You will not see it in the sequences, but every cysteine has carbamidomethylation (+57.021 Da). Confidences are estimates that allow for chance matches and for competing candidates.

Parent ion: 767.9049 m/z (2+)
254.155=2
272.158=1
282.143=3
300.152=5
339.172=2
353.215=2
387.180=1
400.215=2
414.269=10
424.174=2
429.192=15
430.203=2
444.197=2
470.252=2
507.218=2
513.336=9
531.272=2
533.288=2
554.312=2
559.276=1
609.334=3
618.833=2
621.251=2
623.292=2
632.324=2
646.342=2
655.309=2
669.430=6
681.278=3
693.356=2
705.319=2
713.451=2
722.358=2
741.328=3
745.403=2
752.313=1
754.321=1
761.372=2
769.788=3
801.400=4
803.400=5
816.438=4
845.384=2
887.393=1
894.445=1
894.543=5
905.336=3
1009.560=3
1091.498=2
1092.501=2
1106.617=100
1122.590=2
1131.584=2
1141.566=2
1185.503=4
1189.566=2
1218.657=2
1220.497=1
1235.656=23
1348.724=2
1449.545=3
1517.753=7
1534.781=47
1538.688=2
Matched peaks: 414.269 is y4, 513.336 is y5 +V, 669.430 is y7 +GV, 894.543 is y9 +QP, 1009.560 is y10 +D, 1106.617 is y11 +P, 1235.656 is y12 +E, 1348.724 is y13 +I, 300.152 is b3 +EGI, 429.192 is b4 +E, 1218.657 is y12-NH3, 609.334 is y12-H2O^2, 282.143 is b3-H2O, 752.313 is b7-NH3, 272.158 is a3, 353.215 is internal-PGVV
Possible sequences:
  EGIEPDQPGVVGPIK [almost certain]
Mass error: -5.6 ppm; Bond coverage: 8 of 14; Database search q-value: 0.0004; Observed mass: 1533.795 Da; Residues the ladder does not order: E1-G2, Q7-P8, G9-V10, G12-K15

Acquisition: Cleavage enzyme: trypsin. Source instrument: timsTOF Pro.